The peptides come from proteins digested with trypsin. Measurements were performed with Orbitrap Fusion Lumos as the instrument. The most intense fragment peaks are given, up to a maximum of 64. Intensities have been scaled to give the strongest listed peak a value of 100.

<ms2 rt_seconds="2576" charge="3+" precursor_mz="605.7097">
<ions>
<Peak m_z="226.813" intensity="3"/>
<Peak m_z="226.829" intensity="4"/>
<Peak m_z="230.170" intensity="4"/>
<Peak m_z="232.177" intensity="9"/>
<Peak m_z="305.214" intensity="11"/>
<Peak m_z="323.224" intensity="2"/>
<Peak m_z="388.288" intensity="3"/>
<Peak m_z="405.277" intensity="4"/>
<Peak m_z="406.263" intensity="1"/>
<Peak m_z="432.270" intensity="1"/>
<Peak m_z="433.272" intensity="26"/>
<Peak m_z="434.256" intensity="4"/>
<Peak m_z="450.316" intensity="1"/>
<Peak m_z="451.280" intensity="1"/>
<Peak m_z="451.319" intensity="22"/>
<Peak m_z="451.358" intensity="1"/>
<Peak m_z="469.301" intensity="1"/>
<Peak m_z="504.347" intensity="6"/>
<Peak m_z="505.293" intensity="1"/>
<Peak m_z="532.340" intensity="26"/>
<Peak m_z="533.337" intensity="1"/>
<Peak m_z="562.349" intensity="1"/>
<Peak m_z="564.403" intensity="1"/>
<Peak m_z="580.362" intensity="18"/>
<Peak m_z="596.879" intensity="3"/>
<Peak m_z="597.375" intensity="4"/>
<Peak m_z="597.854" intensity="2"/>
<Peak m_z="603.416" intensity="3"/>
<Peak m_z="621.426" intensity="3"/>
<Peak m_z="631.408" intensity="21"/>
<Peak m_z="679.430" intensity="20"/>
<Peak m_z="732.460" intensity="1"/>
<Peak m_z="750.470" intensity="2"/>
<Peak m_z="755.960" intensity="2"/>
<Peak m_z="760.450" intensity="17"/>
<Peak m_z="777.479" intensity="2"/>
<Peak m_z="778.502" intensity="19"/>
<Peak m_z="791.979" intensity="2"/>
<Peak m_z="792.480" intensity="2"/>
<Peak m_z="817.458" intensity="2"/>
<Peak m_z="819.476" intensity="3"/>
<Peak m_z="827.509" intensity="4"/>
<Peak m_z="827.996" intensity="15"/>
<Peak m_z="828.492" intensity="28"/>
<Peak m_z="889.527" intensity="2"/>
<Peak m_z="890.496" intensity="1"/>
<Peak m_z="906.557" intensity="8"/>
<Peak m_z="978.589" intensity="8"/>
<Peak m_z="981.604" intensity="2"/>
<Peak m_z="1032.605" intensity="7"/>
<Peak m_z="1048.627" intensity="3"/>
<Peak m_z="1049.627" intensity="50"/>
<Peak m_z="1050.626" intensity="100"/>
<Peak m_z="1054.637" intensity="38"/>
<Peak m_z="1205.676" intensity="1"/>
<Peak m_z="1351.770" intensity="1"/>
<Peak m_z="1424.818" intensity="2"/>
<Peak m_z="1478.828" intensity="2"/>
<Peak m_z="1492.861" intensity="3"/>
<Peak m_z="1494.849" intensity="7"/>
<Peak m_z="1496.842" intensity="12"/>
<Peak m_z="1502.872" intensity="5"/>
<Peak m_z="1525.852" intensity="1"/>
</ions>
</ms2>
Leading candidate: [+304.2071]-EAK[+304.2071]QEGIK[+304.2071] - high
Molecular formula: C62[13C]21H142N14[15N]6O23
Calculated mass: 1814.1083 Da
Precursor error: -0.6 ppm
Matched intensity: 10%
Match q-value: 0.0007
Measured neutral mass: 1814.107 Da
Fragment ions:
305.214 → whole tag
406.263 → a1
434.256 → b1
451.319 → y1
469.301 → b3^2
505.293 → b2
564.403 → y2
597.854 → b5^2
603.416 → y3-H2O
621.426 → y3
732.460 → y4-H2O
750.470 → y4
1048.627 → b4-NH3